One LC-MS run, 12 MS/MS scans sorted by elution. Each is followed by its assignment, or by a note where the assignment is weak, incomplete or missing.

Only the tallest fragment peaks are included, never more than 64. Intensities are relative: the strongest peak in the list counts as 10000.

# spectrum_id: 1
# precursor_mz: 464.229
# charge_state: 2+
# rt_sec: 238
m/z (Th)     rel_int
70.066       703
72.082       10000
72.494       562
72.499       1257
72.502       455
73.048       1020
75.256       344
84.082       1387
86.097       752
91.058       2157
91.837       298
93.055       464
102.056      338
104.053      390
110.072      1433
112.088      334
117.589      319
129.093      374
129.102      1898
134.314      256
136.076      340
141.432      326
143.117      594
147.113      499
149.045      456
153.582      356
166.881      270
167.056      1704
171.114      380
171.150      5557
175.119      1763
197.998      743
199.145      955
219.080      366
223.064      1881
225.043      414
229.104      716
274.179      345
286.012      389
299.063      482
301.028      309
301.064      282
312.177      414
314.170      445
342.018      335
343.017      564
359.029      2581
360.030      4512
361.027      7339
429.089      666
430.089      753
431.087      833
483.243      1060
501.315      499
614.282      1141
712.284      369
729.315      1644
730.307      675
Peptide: VVDMGNHR
Match confidence: 65%
Peak labels: 72.082 [imm. V]; 104.053 [imm. M]; 110.072 [imm. H]; 112.088 [imm. R-NH3]; 171.150 [a2]; 175.119 [y1]; 199.145 [b2]; 312.177 [y2]; 314.170 [b3]; 483.243 [y4]; 614.282 [y5]; 712.284 [y6-NH3]; 729.315 [y6]

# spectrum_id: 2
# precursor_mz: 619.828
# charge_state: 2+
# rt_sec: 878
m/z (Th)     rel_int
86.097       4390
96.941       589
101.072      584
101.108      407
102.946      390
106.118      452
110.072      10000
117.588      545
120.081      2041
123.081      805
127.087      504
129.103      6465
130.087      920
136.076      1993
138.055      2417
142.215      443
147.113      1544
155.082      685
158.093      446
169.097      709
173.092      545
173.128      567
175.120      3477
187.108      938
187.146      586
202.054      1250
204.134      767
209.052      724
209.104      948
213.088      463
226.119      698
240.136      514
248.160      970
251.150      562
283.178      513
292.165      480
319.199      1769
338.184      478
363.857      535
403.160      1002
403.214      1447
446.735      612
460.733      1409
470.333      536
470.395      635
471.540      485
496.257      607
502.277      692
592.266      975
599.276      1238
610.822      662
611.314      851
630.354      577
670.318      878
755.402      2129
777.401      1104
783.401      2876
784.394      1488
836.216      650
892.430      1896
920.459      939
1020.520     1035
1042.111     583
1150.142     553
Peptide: (fo)-ARVEDALHATK
Match confidence: 70%
Peak labels: 86.097 [imm. L/I]; 101.108 [imm. K]; 110.072 [imm. H]; 129.103 [y1-H2O]; 130.087 [y1-NH3]; 147.113 [y1]; 155.082 [int. AT-H2O]; 173.092 [int. AT]; 209.104 [int. HA]; 248.160 [y2]; 251.150 [int. LH]; 319.199 [y3]; 338.184 [b3-NH3]; 460.733 [b8^2]; 496.257 [b9^2]; 599.276 [b5]; 610.822 [precursor-H2O^2]; 611.314 [precursor-NH3^2]; 670.318 [b6]; 755.402 [y7]; 783.401 [b7]; 920.459 [b8]

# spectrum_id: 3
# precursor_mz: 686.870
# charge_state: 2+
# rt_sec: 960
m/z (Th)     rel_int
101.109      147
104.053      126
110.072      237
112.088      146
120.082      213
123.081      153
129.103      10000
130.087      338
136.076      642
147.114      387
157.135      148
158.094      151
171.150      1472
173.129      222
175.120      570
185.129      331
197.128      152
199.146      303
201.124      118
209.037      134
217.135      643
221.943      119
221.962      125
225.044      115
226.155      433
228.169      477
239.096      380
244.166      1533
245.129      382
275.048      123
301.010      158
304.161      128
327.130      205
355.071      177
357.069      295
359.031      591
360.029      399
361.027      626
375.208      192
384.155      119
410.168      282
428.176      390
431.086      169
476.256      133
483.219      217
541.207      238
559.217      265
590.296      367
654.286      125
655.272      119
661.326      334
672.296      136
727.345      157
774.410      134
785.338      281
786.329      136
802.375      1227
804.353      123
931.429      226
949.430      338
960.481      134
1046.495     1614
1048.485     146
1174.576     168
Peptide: VVKPFPDNTMPK
Match confidence: 99%
Modifications: none | Calculated monoisotopic mass: 1371.7221 Da | Backbone bonds with an ion: 9 of 11 | Protein: Putative dihem cytochrome c (NITMOv2_3642, A0A0K2GGR8) | Order taken from the database: P6-D7
Peak labels: 101.109 [imm. K]; 104.053 [imm. M]; 120.082 [imm. F]; 129.103 [y1-H2O]; 130.087 [y1-NH3]; 147.114 [y1]; 171.150 [a2]; 199.146 [b2]; 226.155 [y2-H2O]; 244.166 [y2]; 327.130 [int. PDN]; 375.208 [y3]; 428.176 [int. PDNT]; 476.256 [y4]; 559.217 [int. PDNTM]; 590.296 [y5]; 672.296 [int. PFPDNT]; 785.338 [y7-NH3]; 802.375 [y7]; 931.429 [y8-H2O]; 949.430 [y8]; 1046.495 [y9]; 1174.576 [y10]

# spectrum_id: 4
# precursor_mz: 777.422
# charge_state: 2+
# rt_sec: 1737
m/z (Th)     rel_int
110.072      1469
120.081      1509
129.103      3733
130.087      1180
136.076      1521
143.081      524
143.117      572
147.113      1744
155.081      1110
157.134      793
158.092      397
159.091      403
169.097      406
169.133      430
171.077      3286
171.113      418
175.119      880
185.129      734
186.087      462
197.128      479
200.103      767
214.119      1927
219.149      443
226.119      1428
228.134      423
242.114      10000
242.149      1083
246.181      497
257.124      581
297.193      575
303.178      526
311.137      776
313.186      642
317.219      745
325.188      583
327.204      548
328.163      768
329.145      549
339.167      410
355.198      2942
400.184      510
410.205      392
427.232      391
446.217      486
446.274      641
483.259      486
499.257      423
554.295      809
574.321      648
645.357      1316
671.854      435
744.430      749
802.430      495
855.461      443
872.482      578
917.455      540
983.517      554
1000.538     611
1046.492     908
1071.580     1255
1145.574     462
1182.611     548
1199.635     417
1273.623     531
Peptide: (fo)-AAALQAQQVAQEAVK
Match confidence: 90%
Modifications: formylation on the N-terminus | Calculated monoisotopic mass: 1552.8209 Da | Backbone bonds with an ion: 12 of 14 | Protein: DUF4398 domain-containing protein (NITMOv2_0279, A0A0K2G6Y9) | Order taken from the database: A1-A2, Q11-E12
Peak labels: 129.103 [y1-H2O]; 130.087 [y1-NH3]; 143.081 [a2]; 143.117 [int. VA-CO]; 147.113 [y1]; 157.134 [int. AL-CO]; 171.077 [b2]; 171.113 [int. VA]; 185.129 [int. AL]; 200.103 [int. QA]; 214.119 [a3]; 228.134 [int. QV]; 242.114 [b3]; 242.149 [int. LQ]; 246.181 [y2]; 257.124 [int. QQ]; 311.137 [int. AQE-H2O]; 313.186 [int. ALQ]; 317.219 [y3]; 327.204 [a4]; 328.163 [int. QAQ]; 329.145 [int. AQE]; 355.198 [b4]; 400.184 [int. AQEA]; 427.232 [int. AQQV]; 483.259 [b5]; 554.295 [b6]; 574.321 [y5]; 645.357 [y6]; 744.430 [y7]; 855.461 [y8-NH3]; 872.482 [y8]; 983.517 [y9-NH3]; 1000.538 [y9]; 1071.580 [y10]; 1182.611 [y11-NH3]; 1199.635 [y11]

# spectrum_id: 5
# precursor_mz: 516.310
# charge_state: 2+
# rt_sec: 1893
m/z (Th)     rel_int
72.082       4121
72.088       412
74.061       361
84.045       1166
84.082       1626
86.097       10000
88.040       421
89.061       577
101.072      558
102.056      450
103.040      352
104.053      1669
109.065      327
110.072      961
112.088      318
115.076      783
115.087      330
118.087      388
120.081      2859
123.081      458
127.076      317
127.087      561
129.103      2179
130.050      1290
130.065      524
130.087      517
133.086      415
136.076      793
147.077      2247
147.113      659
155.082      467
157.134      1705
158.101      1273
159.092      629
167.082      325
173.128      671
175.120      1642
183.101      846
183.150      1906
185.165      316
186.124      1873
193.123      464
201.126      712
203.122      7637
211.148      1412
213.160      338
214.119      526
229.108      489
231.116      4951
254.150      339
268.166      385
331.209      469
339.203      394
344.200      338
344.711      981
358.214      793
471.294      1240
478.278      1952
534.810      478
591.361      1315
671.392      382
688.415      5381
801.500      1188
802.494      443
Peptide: MVLPLFVGR
Match confidence: 99%
Modifications: none | Calculated monoisotopic mass: 1030.5998 Da | Backbone bonds with an ion: 6 of 8 | Protein: Lon protease (lon, A0A0K2GGH6) | Order taken from the database: M1-V2, V7-G8
Peak labels: 72.082 [imm. V]; 86.097 [imm. L/I]; 104.053 [imm. M]; 112.088 [imm. R-NH3]; 120.081 [imm. F]; 175.120 [y1]; 185.165 [int. VL-CO]; 203.122 [a2]; 213.160 [int. VL]; 231.116 [b2]; 331.209 [y3]; 344.200 [b3]; 344.711 [y6^2]; 358.214 [int. PLF]; 471.294 [int. LPLF]; 478.278 [y4]; 591.361 [y5]; 671.392 [y6-NH3]; 688.415 [y6]; 801.500 [y7]

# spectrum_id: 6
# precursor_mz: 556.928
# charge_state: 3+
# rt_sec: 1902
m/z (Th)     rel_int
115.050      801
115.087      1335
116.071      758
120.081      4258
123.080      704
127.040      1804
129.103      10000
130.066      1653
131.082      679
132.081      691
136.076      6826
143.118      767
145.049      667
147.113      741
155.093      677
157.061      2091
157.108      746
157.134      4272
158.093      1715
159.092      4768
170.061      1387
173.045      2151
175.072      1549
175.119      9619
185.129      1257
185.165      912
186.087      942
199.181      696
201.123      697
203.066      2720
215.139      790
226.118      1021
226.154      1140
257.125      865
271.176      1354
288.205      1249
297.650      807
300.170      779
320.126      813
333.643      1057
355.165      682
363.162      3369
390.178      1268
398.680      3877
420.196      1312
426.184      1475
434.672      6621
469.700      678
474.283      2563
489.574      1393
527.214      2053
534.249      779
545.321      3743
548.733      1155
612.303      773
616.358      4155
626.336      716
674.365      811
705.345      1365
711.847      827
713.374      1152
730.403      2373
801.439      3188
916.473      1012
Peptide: SDAQTVLDANAAWLR, carrying a calcium ion in place of two protons (+37.947 Da) at an undetermined site
Match confidence: 90%
Protein: Peptidoglycan-associated lipoprotein (pal, A0A0K2GHI1)
Peak labels: 157.108 [y1-H2O]; 158.093 [y1-NH3]; 159.092 [imm. W]; 175.072 [a2]; 175.119 [y1]; 203.066 [b2]; 257.125 [int. ANA]; 271.176 [y2-NH3]; 288.205 [y2]; 300.170 [y5-NH3^2]; 474.283 [y3]; 489.574 [y13^3]; 534.249 [y9^2]; 545.321 [y4]; 616.358 [y5]; 713.374 [y6-NH3]; 730.403 [y6]; 801.439 [y7]

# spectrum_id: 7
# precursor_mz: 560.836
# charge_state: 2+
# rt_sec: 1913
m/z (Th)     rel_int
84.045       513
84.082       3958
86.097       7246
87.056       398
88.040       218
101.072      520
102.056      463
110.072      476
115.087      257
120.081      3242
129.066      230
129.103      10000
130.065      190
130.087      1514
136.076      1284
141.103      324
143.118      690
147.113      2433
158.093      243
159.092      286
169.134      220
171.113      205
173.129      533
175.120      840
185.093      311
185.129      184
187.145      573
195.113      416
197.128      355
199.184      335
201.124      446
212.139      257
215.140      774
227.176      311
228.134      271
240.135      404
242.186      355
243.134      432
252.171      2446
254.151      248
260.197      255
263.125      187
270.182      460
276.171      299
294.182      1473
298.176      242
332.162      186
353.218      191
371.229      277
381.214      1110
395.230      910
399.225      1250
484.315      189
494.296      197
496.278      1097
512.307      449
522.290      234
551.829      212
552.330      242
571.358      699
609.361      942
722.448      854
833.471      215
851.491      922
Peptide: (fo)-LKEIITTFK
Match confidence: 90%
Modifications: formylation on the N-terminus | Calculated monoisotopic mass: 1119.6540 Da | Backbone bonds with an ion: 7 of 8 | Protein: ATP synthase subunit alpha (atpA, A0A0K2G725) | Order taken from the database: L1-K2
Peak labels: 84.045 [imm. E-H2O]; 84.082 [imm. K-NH3]; 86.097 [imm. L/I]; 102.056 [imm. E]; 120.081 [imm. F]; 129.103 [y1-H2O]; 130.087 [y1-NH3]; 147.113 [y1]; 187.145 [int. IT-CO]; 197.128 [int. IT-H2O]; 215.140 [int. IT]; 227.176 [int. II]; 242.186 [a2]; 243.134 [int. EI]; 252.171 [b2-H2O]; 270.182 [b2]; 276.171 [y2-H2O]; 294.182 [y2]; 371.229 [a3]; 381.214 [b3-H2O]; 395.230 [y3]; 399.225 [b3]; 484.315 [a4]; 494.296 [b4-H2O]; 496.278 [y4]; 512.307 [b4]; 551.829 [precursor-H2O^2]; 552.330 [precursor-H2O^2 isotope]; 609.361 [y5]; 722.448 [y6]; 833.471 [y7-H2O]; 851.491 [y7]

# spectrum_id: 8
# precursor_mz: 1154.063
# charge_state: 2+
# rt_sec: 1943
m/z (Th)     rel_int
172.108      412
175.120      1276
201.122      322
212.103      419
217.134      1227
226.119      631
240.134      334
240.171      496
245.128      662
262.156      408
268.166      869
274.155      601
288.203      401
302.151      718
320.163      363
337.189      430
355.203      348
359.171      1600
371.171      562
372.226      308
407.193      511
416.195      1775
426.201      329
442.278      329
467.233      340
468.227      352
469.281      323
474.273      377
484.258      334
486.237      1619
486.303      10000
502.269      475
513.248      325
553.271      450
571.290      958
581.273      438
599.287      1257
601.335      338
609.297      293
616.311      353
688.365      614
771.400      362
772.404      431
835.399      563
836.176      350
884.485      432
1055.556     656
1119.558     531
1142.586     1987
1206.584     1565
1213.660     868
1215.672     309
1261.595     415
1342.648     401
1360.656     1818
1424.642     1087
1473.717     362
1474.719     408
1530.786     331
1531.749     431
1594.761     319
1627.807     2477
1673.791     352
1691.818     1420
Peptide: SLGPFNPGIW(diox)SGNIM(ox)SDPTLR
Match confidence: 90%
Modifications: dioxidation on W10 and oxidation on M15 | Calculated monoisotopic mass: 2306.1001 Da | Backbone bonds with an ion: 14 of 20 | Protein: Putative Nitrite oxidoreductase, membrane subunit (NITMOv2_3624, A0A0K2GGE5) | Order taken from the database: S1-L2, G3-P4, G8-I9, G12-I14, P18-T19
Peak labels: 175.120 [y1]; 201.122 [b2]; 212.103 [int. NP]; 217.134 [int. PF-CO]; 240.134 [b3-H2O]; 245.128 [int. PF]; 268.166 [int. LGP]; 288.203 [y2]; 302.151 [int. GPF]; 337.189 [b4-H2O]; 355.203 [b4]; 359.171 [int. PFN]; 372.226 [y3-NH3]; 416.195 [int. GPFN]; 469.281 [y4-NH3]; 474.273 [a5]; 484.258 [b5-H2O]; 486.237 [int. PGIW(diox)]; 486.303 [y4]; 502.269 [b5]; 513.248 [int. PFNPG]; 599.287 [b6-NH3]; 601.335 [y5]; 616.311 [b6]; 688.365 [y6]; 771.400 [y7-CH4SO]; 835.399 [y7]; 884.485 [y8-CH4SO]; 1055.556 [y10-CH4SO]; 1119.558 [y10]; 1142.586 [y11-CH4SO]; 1206.584 [y11]; 1360.656 [y12-CH4SO]; 1424.642 [y12]; 1594.761 [y14]; 1627.807 [y15-CH4SO]; 1673.791 [y15-H2O]; 1691.818 [y15]

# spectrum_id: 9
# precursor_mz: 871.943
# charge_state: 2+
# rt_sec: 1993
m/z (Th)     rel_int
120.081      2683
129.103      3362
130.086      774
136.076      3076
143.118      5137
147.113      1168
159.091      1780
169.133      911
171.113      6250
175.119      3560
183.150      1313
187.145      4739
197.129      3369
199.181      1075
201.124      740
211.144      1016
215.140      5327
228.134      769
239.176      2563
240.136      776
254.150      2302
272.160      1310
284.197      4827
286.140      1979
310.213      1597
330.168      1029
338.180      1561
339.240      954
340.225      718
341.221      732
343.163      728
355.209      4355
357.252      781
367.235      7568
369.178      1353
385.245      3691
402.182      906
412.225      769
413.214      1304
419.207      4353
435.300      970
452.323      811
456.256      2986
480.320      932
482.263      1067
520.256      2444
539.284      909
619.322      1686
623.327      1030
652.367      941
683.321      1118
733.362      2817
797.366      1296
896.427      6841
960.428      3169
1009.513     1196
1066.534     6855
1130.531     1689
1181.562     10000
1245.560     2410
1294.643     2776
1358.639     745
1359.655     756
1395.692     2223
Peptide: GLLTIN(deam)GIYNYTPM(ox)R
Match confidence: 99%
Modifications: deamidation on N6 and oxidation on M14 | Calculated monoisotopic mass: 1741.8709 Da | Backbone bonds with an ion: 11 of 14 | Protein: Transporter (NITMOv2_1616, A0A0K2GAS0) | Order taken from the database: G1-L2, G7-I8, P13-M14
Peak labels: 136.076 [imm. Y]; 143.118 [a2]; 171.113 [b2]; 175.119 [y1]; 284.197 [b3]; 286.140 [int. IN(deam)G]; 330.168 [int. TIN(deam)]; 355.209 [y3-CH4SO]; 357.252 [a4]; 367.235 [b4-H2O]; 385.245 [b4]; 402.182 [y3-NH3]; 419.207 [y3]; 456.256 [y4-CH4SO]; 480.320 [b5-H2O]; 520.256 [y4]; 619.322 [y5-CH4SO]; 652.367 [b7-H2O]; 683.321 [y5]; 733.362 [y6-CH4SO]; 797.366 [y6]; 896.427 [y7-CH4SO]; 960.428 [y7]; 1009.513 [y8-CH4SO]; 1066.534 [y9-CH4SO]; 1130.531 [y9]; 1181.562 [y10-CH4SO]; 1245.560 [y10]; 1294.643 [y11-CH4SO]; 1358.639 [y11]; 1395.692 [y12-CH4SO]

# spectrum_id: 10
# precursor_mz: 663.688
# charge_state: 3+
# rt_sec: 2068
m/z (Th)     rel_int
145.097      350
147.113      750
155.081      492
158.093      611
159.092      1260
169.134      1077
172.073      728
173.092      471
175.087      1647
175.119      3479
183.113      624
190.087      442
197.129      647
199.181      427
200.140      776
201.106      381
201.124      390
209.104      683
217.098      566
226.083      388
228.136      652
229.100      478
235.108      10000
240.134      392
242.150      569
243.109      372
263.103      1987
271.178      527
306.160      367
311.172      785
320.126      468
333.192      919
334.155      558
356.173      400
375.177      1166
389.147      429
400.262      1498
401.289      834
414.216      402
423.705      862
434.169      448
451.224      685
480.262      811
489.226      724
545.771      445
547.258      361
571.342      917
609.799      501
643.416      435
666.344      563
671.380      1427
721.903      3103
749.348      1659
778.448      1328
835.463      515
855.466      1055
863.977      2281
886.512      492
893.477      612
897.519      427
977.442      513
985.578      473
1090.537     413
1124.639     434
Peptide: DFGNLTAENIDRIEILR
Match confidence: 99%
Modifications: none | Calculated monoisotopic mass: 1988.0327 Da | Backbone bonds with an ion: 10 of 16 | Protein: Putative Vitamin B12 transporter BtuB (NITMOv2_1830, A0A0K2GBC1) | Order taken from the database: D1-F2, A7-E8, N9-D11, I13-E14
Peak labels: 145.097 [int. TA-CO]; 155.081 [int. TA-H2O]; 158.093 [y1-NH3]; 172.073 [int. GN]; 173.092 [int. TA]; 175.119 [y1]; 200.140 [int. NL-CO]; 228.136 [int. NL]; 235.108 [a2]; 263.103 [b2]; 271.178 [y2-NH3]; 320.126 [b3]; 400.262 [y6^2]; 401.289 [y3]; 434.169 [b4]; 547.258 [b5]; 571.342 [y9^2]; 643.416 [y5]; 671.380 [y11^2]; 721.903 [y12^2]; 778.448 [y13^2]; 835.463 [y14^2]; 855.466 [y15-NH3^2]; 863.977 [y15^2]; 897.519 [y7-NH3]; 1124.639 [y9-NH3]

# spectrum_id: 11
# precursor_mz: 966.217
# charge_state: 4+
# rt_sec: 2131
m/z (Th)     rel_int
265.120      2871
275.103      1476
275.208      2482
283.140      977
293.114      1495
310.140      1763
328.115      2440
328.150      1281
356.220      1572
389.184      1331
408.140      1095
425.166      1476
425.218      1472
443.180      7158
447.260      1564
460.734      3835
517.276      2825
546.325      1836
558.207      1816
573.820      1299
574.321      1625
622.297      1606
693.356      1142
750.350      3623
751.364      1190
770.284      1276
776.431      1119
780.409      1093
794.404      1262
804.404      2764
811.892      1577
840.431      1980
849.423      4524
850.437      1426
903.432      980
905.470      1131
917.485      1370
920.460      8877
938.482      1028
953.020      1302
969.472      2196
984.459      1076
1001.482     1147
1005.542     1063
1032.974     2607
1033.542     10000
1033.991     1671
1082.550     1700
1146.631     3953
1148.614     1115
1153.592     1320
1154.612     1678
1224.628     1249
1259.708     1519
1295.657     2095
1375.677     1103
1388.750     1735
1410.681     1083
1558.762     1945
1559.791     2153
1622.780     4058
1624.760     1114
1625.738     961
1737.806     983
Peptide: ALHDGQQVAILLEYEDPTEDPDDAAALEFM(ox)VGDKK with an M+2 precursor
Match confidence: 99%
Modifications: oxidation on M30 | Calculated monoisotopic mass: 3858.8146 Da | Backbone bonds with an ion: 23 of 34 | Protein: Putative nitrite oxidoreductase, membrane subunit (NITMOv2_0740, A0A0K2G877) | Order taken from the database: A1-Q6, Y14-D16, T18-E19, P21-D22, G32-D33
Peak labels: 265.120 [int. EY-CO]; 275.103 [int. EY-H2O]; 275.208 [y2]; 293.114 [int. EY]; 310.140 [int. PTE-H2O]; 328.115 [int. DPD]; 328.150 [int. PTE]; 356.220 [int. LLE]; 408.140 [int. YED]; 425.218 [b8^2]; 443.180 [int. EDPT]; 447.260 [y4]; 460.734 [b9^2]; 517.276 [b10^2]; 546.325 [y5]; 573.820 [b11^2]; 574.321 [b11^2 isotope]; 622.297 [b6]; 693.356 [y6]; 750.350 [b7]; 776.431 [y7-CH4SO]; 811.892 [y15^2]; 840.431 [y7]; 849.423 [b8]; 903.432 [b9-NH3]; 905.470 [y8-CH4SO]; 920.460 [b9]; 969.472 [y8]; 984.459 [y18^2]; 1005.542 [a10]; 1032.974 [y19^2]; 1033.542 [b10]; 1082.550 [y9]; 1146.631 [b11]; 1153.592 [y10]; 1224.628 [y11]; 1259.708 [b12]; 1295.657 [y12]; 1388.750 [b13]; 1410.681 [y13]; 1622.780 [y15]; 1737.806 [y16]

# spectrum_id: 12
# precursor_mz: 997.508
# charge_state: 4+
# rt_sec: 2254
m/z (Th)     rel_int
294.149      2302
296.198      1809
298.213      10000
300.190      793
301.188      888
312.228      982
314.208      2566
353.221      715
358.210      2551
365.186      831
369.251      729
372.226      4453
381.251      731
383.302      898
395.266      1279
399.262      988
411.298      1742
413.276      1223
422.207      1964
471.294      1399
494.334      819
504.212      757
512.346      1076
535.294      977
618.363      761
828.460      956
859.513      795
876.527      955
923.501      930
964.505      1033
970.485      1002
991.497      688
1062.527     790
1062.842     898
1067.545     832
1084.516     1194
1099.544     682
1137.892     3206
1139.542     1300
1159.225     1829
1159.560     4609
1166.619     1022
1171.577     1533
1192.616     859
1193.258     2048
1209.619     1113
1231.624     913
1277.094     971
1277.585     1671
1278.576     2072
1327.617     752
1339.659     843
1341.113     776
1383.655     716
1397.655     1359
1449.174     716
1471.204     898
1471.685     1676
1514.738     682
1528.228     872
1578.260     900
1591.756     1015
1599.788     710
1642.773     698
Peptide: VVVITPEYNPTAYRADYWMPLRPESDGALFLGAM(ox)K
Match confidence: 90%
Modifications: oxidation on M34 | Calculated monoisotopic mass: 3985.9747 Da | Backbone bonds with an ion: 10 of 34 | Order taken from the database: P6-N9, P10-D16, Y17-D26, G27-F30, M34-K35
Peak labels: 294.149 [y2]; 296.198 [int. VIT-H2O]; 298.213 [b3]; 301.188 [y3-CH4SO]; 312.228 [int. VVI]; 314.208 [int. VIT]; 358.210 [y4-CH4SO]; 365.186 [y3]; 383.302 [a4]; 411.298 [b4]; 413.276 [int. VVIT]; 422.207 [y4]; 471.294 [y5-CH4SO]; 494.334 [b5-H2O]; 504.212 [int. PEYN]; 512.346 [b5]; 535.294 [y5]; 618.363 [y6-CH4SO]; 923.501 [y9]; 991.497 [y26^3]; 1067.545 [y19-CH4SO^2]; 1099.544 [y19^2]; 1159.225 [y30^3]; 1159.560 [y30^3 isotope]; 1231.624 [b21-H2O^2]

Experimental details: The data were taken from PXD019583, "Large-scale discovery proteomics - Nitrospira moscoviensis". Origin (species): Nitrospira moscoviensis. The digest was prepared with trypsin. Instrument: Q Exactive.